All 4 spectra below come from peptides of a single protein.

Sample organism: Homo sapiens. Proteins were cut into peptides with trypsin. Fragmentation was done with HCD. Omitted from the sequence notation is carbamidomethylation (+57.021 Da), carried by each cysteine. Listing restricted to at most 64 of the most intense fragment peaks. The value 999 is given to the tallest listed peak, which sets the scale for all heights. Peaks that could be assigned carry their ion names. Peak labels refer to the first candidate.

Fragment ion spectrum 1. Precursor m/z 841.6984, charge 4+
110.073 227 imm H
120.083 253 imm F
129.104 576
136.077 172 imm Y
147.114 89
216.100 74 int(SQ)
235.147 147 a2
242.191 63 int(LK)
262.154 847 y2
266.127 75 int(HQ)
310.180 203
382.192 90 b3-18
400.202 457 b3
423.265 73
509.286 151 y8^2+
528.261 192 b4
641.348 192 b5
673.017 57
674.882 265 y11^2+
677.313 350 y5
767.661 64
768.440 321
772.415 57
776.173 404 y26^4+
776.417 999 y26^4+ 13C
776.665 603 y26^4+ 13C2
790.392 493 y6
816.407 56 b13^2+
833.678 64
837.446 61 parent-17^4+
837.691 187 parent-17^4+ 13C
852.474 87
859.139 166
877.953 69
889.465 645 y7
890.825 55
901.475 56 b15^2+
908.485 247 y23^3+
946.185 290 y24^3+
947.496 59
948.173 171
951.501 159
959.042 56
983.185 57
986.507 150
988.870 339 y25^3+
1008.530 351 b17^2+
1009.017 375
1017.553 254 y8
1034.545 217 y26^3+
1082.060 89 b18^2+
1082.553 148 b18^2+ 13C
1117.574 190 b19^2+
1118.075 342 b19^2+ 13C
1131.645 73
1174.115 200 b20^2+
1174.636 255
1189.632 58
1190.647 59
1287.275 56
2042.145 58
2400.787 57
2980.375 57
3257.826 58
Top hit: YVHQLFSQHYRATIGVDFALKVLNWDSR, 99%

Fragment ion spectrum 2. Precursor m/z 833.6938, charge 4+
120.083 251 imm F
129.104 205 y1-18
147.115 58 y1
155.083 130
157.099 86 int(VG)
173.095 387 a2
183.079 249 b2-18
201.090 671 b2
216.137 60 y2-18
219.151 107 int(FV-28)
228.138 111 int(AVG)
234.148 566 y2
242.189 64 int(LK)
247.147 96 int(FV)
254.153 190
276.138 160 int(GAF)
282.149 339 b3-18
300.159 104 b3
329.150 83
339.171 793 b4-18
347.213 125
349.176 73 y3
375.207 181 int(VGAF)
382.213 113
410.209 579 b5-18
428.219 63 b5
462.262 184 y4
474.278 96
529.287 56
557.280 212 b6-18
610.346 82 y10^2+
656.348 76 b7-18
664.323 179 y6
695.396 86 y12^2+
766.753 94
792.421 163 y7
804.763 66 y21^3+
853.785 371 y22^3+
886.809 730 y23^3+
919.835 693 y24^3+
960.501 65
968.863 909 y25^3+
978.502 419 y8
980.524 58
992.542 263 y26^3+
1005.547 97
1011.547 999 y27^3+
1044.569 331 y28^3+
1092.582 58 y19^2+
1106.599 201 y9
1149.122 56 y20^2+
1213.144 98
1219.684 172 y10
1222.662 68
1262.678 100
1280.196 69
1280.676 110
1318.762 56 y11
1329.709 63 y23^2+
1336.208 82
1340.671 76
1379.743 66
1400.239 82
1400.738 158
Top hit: EAVGAFVVFDISRSSTFEAVLKWKSDLDSK, 99%

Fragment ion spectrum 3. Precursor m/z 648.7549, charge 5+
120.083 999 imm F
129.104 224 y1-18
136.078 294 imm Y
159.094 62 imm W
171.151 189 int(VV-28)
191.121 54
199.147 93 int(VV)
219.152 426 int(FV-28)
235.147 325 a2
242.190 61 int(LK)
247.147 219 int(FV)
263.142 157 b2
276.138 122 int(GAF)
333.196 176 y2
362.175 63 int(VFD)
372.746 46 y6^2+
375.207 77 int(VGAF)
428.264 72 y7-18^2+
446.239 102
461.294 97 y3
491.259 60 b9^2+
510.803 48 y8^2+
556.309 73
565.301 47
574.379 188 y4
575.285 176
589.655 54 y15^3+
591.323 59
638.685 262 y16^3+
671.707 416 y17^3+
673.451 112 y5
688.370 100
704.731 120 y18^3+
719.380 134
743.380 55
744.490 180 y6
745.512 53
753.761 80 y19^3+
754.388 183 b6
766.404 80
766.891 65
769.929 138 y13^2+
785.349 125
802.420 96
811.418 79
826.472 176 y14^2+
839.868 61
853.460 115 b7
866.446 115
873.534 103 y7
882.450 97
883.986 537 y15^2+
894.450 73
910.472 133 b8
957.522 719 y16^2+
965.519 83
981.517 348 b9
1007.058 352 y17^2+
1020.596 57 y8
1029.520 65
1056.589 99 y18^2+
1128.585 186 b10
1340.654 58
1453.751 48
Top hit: VYYKEAVGAFVVFDISRSSTFEAVLKWK, 99%

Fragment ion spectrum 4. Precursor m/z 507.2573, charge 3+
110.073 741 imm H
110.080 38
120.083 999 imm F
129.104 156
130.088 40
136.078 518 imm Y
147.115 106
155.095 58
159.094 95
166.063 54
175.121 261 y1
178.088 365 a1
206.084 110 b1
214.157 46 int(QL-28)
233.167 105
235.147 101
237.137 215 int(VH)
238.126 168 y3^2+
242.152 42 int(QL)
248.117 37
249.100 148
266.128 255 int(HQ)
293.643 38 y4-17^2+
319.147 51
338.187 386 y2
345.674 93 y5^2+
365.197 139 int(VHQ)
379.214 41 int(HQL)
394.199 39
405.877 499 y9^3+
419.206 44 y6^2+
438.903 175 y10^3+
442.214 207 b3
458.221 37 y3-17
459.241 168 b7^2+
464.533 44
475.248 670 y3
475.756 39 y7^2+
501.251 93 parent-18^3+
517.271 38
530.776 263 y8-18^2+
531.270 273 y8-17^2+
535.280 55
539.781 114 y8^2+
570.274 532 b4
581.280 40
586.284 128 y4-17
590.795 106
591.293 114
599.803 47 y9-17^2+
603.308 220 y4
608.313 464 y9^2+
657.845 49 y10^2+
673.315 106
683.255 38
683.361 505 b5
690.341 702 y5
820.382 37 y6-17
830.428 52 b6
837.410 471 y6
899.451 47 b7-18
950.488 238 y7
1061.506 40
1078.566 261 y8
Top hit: [Acetyl]-YVHQLFSQHYR, 99%

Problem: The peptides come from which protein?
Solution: Ras-related protein Rab-32 (RAB32, Q13637).

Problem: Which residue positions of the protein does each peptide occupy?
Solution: YVHQLFSQHYR (45-55), YVHQLFSQHYRATIGVDFALKVLNWDSR (45-72), VYYKEAVGAFVVFDISRSSTFEAVLKWK (94-121), EAVGAFVVFDISRSSTFEAVLKWKSDLDSK (98-127).

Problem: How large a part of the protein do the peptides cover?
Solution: 28%, that is 62 of 225 residues.